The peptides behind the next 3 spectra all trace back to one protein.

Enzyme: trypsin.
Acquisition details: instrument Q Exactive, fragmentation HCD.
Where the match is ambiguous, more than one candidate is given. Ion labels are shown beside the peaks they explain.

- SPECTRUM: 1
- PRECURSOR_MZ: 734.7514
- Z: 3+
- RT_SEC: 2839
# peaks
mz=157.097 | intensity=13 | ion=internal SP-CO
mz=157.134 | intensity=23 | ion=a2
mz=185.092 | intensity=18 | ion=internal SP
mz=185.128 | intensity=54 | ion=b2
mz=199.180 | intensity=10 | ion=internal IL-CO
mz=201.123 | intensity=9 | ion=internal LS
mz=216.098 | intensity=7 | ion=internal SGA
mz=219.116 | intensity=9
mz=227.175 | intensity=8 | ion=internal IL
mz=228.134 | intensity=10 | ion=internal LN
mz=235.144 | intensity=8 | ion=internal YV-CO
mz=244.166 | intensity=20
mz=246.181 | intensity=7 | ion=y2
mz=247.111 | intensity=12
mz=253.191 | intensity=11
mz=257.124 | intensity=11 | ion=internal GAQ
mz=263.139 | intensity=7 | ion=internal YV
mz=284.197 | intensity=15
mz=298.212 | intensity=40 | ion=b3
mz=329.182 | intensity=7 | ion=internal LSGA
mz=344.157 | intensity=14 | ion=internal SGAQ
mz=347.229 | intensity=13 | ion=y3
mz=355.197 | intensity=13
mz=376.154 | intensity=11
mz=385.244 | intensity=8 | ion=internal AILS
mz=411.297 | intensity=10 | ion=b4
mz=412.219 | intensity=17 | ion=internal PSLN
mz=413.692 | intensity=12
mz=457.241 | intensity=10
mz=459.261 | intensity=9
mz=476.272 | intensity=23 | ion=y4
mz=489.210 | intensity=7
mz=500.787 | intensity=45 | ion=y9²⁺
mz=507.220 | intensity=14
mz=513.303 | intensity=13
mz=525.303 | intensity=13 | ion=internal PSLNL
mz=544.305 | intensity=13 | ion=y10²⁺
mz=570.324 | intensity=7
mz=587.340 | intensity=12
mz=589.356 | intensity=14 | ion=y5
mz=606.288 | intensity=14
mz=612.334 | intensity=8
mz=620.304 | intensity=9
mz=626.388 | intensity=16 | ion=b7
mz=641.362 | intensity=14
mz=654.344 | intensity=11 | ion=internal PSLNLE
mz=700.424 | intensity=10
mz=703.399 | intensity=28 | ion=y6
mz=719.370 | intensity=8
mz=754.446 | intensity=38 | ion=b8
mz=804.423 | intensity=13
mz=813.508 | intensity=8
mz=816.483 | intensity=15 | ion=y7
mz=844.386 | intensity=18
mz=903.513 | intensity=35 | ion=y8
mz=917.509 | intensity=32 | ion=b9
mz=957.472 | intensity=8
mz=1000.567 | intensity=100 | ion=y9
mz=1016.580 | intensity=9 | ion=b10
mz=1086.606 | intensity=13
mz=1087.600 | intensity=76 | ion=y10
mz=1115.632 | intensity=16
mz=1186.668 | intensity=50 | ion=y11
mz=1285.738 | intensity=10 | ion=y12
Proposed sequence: IAILSGAQYVVSPSLNLETVK [firm, 99%]

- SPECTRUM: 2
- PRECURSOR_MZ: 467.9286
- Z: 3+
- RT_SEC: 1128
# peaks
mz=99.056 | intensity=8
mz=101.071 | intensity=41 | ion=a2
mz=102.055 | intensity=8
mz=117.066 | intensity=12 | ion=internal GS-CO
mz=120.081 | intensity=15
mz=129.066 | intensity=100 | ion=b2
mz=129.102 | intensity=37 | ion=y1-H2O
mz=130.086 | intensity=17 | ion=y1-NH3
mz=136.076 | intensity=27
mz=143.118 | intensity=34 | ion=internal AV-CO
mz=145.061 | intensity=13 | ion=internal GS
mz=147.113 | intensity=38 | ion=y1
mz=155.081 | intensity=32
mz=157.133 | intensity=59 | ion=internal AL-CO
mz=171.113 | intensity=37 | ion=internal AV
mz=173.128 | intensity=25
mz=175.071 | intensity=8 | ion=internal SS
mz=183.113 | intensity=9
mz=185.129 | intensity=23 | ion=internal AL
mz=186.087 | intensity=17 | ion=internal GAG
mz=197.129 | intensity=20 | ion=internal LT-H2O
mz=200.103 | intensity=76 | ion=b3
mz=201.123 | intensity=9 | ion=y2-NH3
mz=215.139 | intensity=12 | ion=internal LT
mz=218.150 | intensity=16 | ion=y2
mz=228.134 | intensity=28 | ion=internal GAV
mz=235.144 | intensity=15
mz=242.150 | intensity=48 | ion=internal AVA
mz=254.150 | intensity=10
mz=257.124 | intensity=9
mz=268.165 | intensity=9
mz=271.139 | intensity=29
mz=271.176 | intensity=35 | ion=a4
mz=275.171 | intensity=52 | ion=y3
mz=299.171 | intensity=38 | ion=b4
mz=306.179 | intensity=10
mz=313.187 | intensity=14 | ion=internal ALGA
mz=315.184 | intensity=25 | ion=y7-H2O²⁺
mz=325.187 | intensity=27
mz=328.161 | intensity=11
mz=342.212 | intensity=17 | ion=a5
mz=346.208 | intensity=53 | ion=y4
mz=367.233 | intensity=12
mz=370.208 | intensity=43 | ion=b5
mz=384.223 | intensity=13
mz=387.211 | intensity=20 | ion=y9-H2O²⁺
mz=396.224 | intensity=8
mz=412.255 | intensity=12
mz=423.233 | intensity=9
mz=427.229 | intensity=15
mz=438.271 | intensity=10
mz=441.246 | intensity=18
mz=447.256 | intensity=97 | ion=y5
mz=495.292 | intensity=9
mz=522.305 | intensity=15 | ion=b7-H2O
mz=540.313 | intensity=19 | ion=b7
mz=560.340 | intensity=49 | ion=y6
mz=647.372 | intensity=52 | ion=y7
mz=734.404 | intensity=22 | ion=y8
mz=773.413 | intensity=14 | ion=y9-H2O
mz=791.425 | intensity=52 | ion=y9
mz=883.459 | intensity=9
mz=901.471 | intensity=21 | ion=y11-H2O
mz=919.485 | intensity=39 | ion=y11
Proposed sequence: AGAVALGAGSSLTAGAK [firm, 99%]

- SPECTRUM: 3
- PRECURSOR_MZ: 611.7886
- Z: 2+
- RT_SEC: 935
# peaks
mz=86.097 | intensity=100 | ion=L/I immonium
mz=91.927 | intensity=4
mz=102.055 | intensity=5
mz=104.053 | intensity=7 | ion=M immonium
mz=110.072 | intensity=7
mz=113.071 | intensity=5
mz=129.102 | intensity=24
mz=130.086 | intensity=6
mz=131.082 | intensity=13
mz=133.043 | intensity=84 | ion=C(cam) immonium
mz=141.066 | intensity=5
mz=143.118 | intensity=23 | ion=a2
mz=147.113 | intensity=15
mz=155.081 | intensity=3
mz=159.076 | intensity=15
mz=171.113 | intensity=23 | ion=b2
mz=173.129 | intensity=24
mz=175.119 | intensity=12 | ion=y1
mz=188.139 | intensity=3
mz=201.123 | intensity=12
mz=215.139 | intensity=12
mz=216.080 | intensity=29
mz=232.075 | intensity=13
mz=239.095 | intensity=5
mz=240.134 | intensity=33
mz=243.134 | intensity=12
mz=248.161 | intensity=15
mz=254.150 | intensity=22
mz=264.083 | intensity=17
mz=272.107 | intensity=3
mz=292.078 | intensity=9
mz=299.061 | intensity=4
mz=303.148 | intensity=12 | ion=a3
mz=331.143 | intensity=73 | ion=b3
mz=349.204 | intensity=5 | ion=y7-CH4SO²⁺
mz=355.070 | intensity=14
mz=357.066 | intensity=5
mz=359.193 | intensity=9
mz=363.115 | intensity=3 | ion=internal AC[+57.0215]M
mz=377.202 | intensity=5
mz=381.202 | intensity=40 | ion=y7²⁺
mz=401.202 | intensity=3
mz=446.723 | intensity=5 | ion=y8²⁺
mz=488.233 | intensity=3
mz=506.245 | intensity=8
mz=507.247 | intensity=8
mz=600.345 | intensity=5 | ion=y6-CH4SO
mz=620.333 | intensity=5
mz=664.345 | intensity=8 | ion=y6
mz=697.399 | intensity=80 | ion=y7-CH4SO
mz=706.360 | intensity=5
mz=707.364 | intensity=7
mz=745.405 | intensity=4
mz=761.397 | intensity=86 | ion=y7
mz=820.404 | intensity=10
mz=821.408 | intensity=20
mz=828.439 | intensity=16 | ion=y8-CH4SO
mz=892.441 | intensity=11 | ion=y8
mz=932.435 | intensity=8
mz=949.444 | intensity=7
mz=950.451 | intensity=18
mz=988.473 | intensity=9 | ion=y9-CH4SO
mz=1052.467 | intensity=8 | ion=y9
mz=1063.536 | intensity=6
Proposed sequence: VAC[+57.0215]MPGAM[+15.9949]TIR [good, 90%]

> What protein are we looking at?
KHG/KDPG aldolase KdgA (kdgA, L7VID9, Thermoclostridium stercorarium).

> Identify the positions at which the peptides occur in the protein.
IAILSGAQYVVSPSLNLETVK (82-102), VACMPGAMTIR (109-119), AGAVALGAGSSLTAGAK (174-190).

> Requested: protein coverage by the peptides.
49 of 214 residues (23%).